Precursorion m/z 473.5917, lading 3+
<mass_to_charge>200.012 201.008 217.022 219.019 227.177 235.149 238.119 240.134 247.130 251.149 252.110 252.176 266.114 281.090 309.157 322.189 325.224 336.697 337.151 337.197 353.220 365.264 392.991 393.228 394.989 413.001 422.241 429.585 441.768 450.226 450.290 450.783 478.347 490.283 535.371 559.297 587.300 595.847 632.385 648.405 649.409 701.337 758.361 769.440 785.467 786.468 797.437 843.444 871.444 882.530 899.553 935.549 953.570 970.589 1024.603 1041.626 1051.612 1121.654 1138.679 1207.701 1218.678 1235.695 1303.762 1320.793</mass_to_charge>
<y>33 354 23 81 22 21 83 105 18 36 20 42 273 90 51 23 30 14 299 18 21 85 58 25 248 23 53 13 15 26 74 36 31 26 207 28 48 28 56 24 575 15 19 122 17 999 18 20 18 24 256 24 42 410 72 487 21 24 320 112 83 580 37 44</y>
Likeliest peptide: LS[Phospho]PAALHNGLLAR[Label:13C(6)] [confident, 99%]
Modifications: phosphorylation on S2 and a heavy SILAC label on R13
Formula: C53[13C]6H102N19O19P
Theoretical neutral mass: 1417.7538 Da
Precursor error: -0.4 ppm
Species: Homo sapiens
Order not shown by the fragments: L1-S2, A12-R13
Explained peaks: 786.468 is y7, 649.409 is y6, 1041.626 is y10, 970.589 is y9, 1138.679 is y11, 899.553 is y8, 535.371 is y5, 769.440 is y7-NH3, 1207.701 is y12-H3PO4, 240.134 is internal-PAA, 281.090 is b2, 365.264 is y3, 1024.603 is y10-NH3, 632.385 is y6-NH3, 422.241 is b5-H3PO4, 252.176 is y2, 953.570 is y9-NH3, 251.149 is internal-LH, 478.347 is y4, 490.283 is internal-PAALH, 393.228 is internal-AALH, 1121.654 is y11-NH3, 882.530 is y8-NH3, 322.189 is internal-ALH, 227.177 is internal-LL, 353.220 is internal-PAAL, 235.149 is y2-NH3, 252.110 is internal-HN, 843.444 is b9-H3PO4, 441.768 is y8-NH3++, 336.697 is b7-H3PO4++

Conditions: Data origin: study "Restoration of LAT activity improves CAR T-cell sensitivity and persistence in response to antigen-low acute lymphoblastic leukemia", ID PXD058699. The sample analysed here came from Homo sapiens. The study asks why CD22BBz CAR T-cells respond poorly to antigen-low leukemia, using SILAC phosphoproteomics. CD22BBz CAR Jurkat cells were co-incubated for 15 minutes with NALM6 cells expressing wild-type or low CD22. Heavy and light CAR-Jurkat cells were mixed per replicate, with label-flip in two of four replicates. The proteins were cleaved with trypsin. Mass spectrometer used: Q Exactive HF-X. Fragments with a clear isotope pattern were recalculated as singly charged ions.